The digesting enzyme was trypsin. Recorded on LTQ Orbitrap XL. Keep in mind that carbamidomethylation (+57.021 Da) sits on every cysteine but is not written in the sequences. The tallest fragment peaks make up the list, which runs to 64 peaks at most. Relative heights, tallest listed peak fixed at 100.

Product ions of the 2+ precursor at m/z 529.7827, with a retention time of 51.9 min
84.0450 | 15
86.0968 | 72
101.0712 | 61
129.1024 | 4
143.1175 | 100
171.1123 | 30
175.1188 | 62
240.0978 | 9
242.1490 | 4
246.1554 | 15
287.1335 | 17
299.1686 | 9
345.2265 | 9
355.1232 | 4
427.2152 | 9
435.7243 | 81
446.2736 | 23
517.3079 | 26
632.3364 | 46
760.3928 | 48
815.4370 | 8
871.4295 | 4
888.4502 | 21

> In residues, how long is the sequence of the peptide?
10 amino acid residues.

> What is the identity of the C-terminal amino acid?
It is arginine (R).

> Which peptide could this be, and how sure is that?
GIQQDATVAR 99%

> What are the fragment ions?
imm(Q-NH3) 84.0450
imm(L/I) 86.0968
imm(Q) 101.0712
a2 143.1175
b2 171.1123
y1 175.1188
internal IQ 242.1490
y2 246.1554
b3 299.1686
y3 345.2265
y8-H2O++ 435.7243
y4 446.2736
y5 517.3079
y6 632.3364
y7 760.3928
y8-NH3 871.4295
y8 888.4502

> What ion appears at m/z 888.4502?
m/z 888.4502 corresponds to y8, i.e. the last 8 residues (QQDATVAR), charge 1+.